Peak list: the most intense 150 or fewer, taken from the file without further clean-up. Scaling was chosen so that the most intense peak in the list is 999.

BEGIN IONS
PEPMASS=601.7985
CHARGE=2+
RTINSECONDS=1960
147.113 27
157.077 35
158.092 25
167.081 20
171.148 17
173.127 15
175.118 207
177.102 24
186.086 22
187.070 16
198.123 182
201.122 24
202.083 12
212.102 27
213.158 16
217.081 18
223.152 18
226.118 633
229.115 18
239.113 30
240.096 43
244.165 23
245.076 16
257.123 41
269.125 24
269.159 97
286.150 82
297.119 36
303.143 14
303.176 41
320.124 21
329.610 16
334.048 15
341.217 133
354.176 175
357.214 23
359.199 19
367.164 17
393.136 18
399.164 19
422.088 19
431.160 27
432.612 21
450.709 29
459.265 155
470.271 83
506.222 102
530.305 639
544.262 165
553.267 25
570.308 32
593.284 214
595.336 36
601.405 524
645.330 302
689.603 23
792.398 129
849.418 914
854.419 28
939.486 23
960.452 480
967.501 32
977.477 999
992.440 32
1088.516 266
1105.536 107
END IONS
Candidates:
- PQQGFDAGVQR: almost certain, 99%
Molecular formula: C51H79N17O17
Calculated monoisotopic mass: 1201.5840 Da
Mass error: -1.3 ppm
Intensity explained: 76%
Bond coverage: 9 of 10
Measured neutral mass: 1201.582 Da
Specificity: one end was not made by the enzyme
Order taken from the database: G8-V9
Explained peaks: 977.477 -> y9, 849.418 -> y8, 530.305 -> y5, 226.118 -> b2, 960.452 -> y9-NH3, 645.330 -> y6, 1088.516 -> y10-NH3, 593.284 -> precursor-NH3++, 175.118 -> y1, 198.123 -> a2, 354.176 -> b3, 544.262 -> y10-H2O++, 459.265 -> y4, 792.398 -> y7, 1105.536 -> y10, 286.150 -> y2-NH3, 303.176 -> y2, 257.123 -> int QQ, 158.092 -> y1-NH3, 553.267 -> y10++, 186.086 -> int QG, 320.124 -> int GFD, 187.070 -> int DA

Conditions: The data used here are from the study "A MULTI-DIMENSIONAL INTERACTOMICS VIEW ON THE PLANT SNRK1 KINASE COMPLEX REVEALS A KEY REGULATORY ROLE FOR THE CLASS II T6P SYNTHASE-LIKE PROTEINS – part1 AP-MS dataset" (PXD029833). The specimen is from Arabidopsis thaliana. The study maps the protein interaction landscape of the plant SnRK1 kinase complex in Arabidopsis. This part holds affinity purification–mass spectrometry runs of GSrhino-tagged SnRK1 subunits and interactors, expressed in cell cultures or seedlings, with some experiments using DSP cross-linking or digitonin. Digest: trypsin.